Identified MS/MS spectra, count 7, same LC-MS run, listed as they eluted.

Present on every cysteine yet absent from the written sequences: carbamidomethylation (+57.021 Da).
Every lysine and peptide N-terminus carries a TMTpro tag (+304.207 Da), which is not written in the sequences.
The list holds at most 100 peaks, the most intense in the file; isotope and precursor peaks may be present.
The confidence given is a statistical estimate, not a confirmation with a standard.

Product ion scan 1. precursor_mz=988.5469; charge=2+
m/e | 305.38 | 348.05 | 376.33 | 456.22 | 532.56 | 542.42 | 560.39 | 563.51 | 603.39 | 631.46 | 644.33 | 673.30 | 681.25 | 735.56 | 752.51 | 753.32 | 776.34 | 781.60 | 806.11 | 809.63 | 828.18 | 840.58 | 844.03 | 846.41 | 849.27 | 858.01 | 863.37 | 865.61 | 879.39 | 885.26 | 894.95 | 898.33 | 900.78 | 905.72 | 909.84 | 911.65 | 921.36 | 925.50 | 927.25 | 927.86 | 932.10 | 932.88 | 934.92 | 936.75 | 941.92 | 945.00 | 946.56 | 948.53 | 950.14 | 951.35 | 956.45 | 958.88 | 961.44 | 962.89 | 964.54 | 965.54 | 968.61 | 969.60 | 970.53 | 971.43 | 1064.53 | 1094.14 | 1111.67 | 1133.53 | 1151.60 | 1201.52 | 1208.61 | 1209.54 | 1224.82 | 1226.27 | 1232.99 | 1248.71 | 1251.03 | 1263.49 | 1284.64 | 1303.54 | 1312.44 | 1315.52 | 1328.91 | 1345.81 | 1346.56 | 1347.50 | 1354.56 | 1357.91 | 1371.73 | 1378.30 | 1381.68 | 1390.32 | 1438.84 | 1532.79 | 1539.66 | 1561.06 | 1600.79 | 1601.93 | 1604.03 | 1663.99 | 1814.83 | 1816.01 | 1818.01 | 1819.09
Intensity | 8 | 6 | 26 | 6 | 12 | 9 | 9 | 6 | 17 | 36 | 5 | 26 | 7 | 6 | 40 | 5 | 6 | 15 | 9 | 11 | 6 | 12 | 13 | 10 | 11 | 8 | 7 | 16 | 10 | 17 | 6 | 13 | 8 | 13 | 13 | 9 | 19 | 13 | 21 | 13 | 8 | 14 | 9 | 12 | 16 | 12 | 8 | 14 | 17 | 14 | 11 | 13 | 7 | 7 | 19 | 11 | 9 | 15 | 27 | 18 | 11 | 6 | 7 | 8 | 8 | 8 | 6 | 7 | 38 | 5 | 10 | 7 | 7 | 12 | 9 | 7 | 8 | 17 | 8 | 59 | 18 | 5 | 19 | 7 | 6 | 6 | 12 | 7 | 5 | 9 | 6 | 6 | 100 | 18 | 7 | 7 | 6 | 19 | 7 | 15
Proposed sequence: APSAPPGTGALPPAAPSGR (confidence 99%)
Mods: only the fixed ones | Precursor error: -1.0 ppm | Precursor neutral mass: 1975.079 Da
Explained peaks:
376.33 → b1
532.56 → a3
542.42 → b3-H2O
560.39 → b3
603.39 → a4
631.46 → b4
735.56 → y8-NH3
752.51 → y8
753.32 → y8 13C
865.61 → y9
936.75 → y10
1111.67 → b10
1151.60 → y13
1224.82 → b11
1248.71 → y14
1345.81 → y15
1561.06 → b15
1600.79 → y18
1601.93 → y18 13C

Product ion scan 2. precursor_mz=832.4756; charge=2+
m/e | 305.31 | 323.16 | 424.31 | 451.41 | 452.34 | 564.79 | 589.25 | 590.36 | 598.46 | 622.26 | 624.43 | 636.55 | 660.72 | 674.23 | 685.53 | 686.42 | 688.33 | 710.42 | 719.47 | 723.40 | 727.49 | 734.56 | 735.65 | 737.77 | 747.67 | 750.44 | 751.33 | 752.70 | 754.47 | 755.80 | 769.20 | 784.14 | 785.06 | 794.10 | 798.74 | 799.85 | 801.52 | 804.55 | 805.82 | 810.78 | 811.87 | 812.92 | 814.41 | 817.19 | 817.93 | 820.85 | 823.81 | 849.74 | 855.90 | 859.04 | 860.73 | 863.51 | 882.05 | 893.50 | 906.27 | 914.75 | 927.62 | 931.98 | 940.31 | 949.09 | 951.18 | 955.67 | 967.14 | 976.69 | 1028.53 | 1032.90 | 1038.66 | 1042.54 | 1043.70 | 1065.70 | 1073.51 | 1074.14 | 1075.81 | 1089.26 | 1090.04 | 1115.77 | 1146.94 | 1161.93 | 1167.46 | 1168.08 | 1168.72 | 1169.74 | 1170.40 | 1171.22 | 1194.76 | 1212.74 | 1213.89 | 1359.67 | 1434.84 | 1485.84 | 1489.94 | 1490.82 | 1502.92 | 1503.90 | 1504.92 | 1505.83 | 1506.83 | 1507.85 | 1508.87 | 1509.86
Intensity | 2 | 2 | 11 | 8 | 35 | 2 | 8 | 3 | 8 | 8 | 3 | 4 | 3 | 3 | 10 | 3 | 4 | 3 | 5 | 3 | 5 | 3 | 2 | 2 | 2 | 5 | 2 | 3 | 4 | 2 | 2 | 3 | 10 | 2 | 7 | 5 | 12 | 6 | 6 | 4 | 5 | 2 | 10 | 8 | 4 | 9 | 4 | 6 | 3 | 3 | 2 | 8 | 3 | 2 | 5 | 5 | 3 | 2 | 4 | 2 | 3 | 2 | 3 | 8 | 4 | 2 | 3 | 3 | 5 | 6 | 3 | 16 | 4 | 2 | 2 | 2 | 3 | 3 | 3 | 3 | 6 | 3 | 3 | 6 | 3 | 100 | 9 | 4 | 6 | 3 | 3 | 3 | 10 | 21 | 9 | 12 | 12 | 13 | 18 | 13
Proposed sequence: FPSNIIVTNGAAR (confidence 99%)
Mods: only the fixed ones | Precursor error: -0.7 ppm | Precursor neutral mass: 1662.937 Da
Explained peaks:
424.31 → a1
452.34 → b1
589.25 → y6
590.36 → y6 13C
636.55 → b3
688.33 → y7
750.44 → b4
751.33 → b4 13C
801.52 → y8
863.51 → b5
976.69 → b6
1075.81 → b7
1115.77 → y11
1194.76 → y12-H2O
1212.74 → y12
1213.89 → y12 13C
1489.94 → b12
1490.82 → b12 13C

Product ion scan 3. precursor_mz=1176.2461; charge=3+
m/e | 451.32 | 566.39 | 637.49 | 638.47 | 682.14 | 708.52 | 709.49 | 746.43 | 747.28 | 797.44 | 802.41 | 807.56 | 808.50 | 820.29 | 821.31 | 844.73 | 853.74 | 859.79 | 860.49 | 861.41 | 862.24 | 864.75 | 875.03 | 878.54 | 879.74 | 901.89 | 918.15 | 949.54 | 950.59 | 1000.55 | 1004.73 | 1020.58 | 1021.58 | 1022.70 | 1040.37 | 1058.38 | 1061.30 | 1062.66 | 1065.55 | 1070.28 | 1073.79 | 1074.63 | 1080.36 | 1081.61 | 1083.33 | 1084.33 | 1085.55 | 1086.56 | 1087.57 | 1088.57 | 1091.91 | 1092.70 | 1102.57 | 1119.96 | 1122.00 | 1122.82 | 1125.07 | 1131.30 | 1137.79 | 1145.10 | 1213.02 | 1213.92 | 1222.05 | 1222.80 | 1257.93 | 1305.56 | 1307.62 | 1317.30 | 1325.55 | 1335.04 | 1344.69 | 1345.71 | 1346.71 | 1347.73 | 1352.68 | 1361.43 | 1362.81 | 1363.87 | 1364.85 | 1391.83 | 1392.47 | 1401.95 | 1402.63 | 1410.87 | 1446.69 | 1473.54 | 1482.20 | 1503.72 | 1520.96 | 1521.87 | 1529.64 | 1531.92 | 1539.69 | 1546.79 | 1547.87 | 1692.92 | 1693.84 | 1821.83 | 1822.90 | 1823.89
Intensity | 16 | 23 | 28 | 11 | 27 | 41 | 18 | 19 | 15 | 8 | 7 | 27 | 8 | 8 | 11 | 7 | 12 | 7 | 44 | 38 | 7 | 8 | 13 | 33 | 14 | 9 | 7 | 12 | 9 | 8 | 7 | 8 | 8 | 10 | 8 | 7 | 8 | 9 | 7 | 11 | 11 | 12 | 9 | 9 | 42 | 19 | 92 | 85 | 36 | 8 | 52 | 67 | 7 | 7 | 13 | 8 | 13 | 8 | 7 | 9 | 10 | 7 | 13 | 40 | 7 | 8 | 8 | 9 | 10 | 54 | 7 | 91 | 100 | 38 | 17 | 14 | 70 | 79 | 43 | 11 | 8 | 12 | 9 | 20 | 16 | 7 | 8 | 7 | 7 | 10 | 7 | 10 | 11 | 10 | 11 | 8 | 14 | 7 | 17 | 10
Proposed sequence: DYYNPQPYPSYEGGAGTPSGTAAAVAADK (confidence 99%)
Mods: only the fixed ones | Precursor error: -0.6 ppm | Precursor neutral mass: 3525.716 Da
Explained peaks:
451.32 → y1
566.39 → y2
637.49 → y3
638.47 → y3 13C
682.14 → y12²⁺
708.52 → y4
709.49 → y4 13C
746.43 → b3
807.56 → y5
808.50 → y5 13C
844.73 → y17-H2O²⁺
853.74 → y17²⁺
860.49 → b4
878.54 → y6
918.15 → y18²⁺
949.54 → y7
950.59 → y7 13C
1020.58 → y8
1083.33 → b17²⁺
1085.55 → b6
1091.91 → y21²⁺
1222.05 → y23²⁺
1345.71 → b8
1362.81 → y12
1520.96 → y14
1692.92 → b11
1821.83 → b12

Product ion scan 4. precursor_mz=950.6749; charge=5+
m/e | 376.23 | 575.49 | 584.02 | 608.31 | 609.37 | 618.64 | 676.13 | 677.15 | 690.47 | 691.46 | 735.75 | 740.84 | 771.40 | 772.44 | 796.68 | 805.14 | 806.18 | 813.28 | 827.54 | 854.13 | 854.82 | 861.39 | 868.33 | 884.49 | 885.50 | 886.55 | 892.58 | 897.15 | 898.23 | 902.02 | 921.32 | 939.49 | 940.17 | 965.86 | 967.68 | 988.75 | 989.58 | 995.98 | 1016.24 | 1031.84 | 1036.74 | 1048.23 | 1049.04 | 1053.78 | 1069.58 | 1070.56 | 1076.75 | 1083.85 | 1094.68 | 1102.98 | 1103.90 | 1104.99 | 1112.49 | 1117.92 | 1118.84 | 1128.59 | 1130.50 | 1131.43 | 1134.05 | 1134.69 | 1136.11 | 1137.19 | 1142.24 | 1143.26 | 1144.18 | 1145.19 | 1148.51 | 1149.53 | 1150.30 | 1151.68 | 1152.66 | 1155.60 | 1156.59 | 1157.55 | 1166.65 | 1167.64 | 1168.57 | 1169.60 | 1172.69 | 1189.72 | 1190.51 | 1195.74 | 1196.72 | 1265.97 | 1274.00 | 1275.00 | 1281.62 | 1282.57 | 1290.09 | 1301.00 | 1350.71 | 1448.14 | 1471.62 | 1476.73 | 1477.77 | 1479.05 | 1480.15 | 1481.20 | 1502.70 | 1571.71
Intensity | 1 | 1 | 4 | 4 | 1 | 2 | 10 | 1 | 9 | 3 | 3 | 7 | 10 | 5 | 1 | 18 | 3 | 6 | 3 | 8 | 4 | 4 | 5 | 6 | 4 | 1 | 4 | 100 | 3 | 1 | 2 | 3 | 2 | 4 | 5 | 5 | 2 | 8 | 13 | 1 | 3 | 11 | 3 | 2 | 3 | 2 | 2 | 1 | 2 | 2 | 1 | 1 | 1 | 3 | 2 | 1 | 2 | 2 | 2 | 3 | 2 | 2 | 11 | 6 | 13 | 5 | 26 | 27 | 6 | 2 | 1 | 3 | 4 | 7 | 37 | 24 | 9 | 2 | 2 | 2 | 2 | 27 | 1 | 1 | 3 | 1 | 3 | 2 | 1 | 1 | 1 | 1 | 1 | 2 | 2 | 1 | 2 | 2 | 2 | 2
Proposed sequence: AAQDIKDEEPGDLGRPKPECEGYDPNALYCICR (confidence 99%)
Mods: only the fixed ones | Precursor error: -1.5 ppm | Precursor neutral mass: 4748.338 Da
Explained peaks:
584.02 → y9²⁺
608.31 → y4
609.37 → y4 13C
618.64 → b6²⁺
676.13 → b7²⁺
690.47 → b4
691.46 → b4 13C
771.40 → y5
772.44 → y5 13C
805.14 → b9²⁺
884.49 → y6
885.50 → y6 13C
995.98 → b13²⁺
1048.23 → y24³⁺
1069.58 → y8
1070.56 → y8 13C
1142.24 → b16-H2O²⁺
1148.51 → y9-H2O
1149.53 → y9-NH3
1166.65 → y9
1167.64 → y9 13C
1195.74 → b24³⁺
1281.62 → y10
1282.57 → y10 13C

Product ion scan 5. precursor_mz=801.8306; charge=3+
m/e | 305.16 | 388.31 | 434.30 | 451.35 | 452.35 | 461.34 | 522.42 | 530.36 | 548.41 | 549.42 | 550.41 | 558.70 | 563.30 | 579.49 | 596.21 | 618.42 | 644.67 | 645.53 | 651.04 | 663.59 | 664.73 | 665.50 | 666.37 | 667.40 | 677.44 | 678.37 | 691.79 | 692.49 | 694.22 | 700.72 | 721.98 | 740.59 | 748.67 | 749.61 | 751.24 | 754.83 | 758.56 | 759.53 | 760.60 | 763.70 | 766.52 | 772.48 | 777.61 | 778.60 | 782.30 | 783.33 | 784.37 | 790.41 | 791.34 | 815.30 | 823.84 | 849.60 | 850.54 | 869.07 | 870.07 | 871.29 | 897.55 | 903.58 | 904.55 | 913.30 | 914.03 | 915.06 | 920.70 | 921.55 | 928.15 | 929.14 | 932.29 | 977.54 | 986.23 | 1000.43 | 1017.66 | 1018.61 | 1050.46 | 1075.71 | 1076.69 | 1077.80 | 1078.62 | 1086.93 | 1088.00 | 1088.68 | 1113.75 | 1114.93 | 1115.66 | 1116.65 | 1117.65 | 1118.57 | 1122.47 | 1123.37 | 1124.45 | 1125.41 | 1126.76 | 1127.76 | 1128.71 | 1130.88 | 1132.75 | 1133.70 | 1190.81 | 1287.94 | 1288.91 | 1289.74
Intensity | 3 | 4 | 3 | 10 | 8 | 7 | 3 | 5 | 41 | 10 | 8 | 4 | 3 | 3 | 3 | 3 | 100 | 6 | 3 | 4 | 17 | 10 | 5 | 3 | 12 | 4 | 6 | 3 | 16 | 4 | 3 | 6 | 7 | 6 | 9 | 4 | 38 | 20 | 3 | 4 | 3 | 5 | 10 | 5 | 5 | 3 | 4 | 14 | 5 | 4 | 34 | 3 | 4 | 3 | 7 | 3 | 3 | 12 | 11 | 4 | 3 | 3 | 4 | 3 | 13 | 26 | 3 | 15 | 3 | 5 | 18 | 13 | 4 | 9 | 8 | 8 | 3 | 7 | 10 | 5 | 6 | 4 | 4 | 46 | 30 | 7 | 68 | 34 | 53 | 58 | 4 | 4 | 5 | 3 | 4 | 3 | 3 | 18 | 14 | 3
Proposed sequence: EENLLNVPKPLPK (confidence 99%)
Mods: only the fixed ones | Precursor error: -0.8 ppm | Precursor neutral mass: 2402.470 Da
Explained peaks:
451.35 → y1
548.41 → y2
549.42 → y2 13C
563.30 → b2
644.67 → y6²⁺
677.44 → b3
678.37 → b3 13C
694.22 → y7²⁺
740.59 → y4-H2O
751.24 → y8²⁺
758.56 → y4
759.53 → y4 13C
772.48 → b4-H2O
790.41 → b4
791.34 → b4 13C
823.84 → b9²⁺
903.58 → b5
1017.66 → b6
1018.61 → b6 13C
1116.65 → b7
1117.65 → b7 13C
1190.81 → y5
1287.94 → y6
1288.91 → y6 13C

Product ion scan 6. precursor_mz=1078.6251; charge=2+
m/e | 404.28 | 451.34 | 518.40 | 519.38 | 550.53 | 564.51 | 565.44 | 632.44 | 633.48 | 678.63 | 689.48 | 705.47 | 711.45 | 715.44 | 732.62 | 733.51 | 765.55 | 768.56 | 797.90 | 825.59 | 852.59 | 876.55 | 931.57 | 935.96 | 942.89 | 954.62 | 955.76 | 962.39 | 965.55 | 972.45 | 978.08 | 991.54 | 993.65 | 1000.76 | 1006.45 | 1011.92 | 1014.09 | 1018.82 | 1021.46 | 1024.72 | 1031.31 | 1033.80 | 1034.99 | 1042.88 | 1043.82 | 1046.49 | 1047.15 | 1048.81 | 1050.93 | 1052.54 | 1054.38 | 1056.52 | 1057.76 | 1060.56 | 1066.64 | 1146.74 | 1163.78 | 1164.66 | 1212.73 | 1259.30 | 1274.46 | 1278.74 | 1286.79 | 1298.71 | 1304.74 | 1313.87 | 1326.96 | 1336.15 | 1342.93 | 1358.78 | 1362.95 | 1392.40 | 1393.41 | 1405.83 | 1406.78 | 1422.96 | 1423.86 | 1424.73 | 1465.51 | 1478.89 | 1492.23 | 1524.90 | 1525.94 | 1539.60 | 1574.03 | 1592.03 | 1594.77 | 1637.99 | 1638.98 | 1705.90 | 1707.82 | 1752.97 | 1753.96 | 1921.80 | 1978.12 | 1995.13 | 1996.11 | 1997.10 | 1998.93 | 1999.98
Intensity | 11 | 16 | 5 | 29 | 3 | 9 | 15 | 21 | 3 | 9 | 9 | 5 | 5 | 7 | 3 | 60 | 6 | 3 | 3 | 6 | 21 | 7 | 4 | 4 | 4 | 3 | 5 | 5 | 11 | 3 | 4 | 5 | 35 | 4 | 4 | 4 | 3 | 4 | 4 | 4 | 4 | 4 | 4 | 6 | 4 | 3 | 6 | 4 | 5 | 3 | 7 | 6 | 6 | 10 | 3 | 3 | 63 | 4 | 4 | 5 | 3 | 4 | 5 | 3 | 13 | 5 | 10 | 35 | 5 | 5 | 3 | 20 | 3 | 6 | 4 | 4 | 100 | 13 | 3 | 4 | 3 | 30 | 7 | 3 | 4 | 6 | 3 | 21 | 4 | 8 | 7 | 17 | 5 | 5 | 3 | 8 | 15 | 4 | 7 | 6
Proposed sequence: VDLTPYPTISSINK (confidence 99%)
Mods: only the fixed ones | Precursor error: -1.4 ppm | Precursor neutral mass: 2155.236 Da
Explained peaks:
404.28 → b1
451.34 → y1
519.38 → b2
565.44 → y2
632.44 → b3
633.48 → b3 13C
678.63 → y3
705.47 → a4
715.44 → b4-H2O
733.51 → b4
765.55 → y4
852.59 → y5
965.55 → y6
993.65 → b6
1066.64 → y7
1146.74 → y8-NH3
1163.78 → y8
1164.66 → y8 13C
1286.79 → b9-H2O
1304.74 → b9
1326.96 → y9
1405.83 → y10-H2O
1423.86 → y10
1424.73 → y10 13C
1478.89 → b11
1524.90 → y11
1525.94 → y11 13C
1592.03 → b12
1637.99 → y12
1638.98 → y12 13C
1705.90 → b13
1752.97 → y13
1753.96 → y13 13C

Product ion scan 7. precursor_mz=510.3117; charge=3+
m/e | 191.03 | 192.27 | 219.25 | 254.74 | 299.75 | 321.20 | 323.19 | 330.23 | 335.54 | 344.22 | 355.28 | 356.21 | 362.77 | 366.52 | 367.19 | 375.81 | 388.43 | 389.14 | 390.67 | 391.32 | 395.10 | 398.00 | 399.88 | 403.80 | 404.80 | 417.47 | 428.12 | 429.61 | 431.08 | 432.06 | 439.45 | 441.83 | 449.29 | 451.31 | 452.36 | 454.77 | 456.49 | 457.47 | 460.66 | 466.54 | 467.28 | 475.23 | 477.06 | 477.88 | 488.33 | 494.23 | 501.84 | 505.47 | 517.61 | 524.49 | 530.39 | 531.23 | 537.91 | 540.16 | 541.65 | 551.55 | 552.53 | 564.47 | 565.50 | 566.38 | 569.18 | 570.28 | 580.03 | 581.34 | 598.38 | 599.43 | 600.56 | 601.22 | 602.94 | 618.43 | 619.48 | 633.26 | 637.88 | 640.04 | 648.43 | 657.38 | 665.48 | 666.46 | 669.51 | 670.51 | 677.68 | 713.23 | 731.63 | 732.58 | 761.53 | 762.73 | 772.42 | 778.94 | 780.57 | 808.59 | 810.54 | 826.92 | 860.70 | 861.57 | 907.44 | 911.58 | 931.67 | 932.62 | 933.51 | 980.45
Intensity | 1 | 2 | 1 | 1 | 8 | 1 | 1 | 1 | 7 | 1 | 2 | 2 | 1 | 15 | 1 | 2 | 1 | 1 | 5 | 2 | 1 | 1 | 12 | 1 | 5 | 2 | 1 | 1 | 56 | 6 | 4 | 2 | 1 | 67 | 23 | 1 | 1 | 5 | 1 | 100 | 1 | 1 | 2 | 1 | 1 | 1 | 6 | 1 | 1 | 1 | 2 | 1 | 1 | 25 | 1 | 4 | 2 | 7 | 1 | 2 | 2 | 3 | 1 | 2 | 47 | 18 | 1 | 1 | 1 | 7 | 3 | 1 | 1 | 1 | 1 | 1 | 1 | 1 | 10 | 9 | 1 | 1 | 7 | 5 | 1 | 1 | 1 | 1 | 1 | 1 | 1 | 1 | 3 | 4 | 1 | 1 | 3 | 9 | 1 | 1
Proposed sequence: AELLEAFK (confidence 99%)
Mods: only the fixed ones | Precursor error: -1.6 ppm | Precursor neutral mass: 1527.913 Da
Explained peaks:
299.75 → y2²⁺
366.52 → b4²⁺
399.88 → y4²⁺
431.08 → b5²⁺
451.31 → y1
452.36 → y1 13C
457.47 → b6-H2O²⁺
466.54 → b6²⁺
540.16 → b7²⁺
598.38 → y2
599.43 → y2 13C
618.43 → b3
619.48 → b3 13C
669.51 → y3
731.63 → b4
931.67 → b6

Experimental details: Source species: Homo sapiens. Experimental condition: strain: HEK293T; material: cell lysate, soluble fraction after heating; treatment: thermal gradient 42-62 °C (PISA); fraction: 2. Protease for the digest: trypsin. Instrument: Orbitrap Eclipse; fragmentation: CID. Fragment m/z values are accurate only to about 0.5.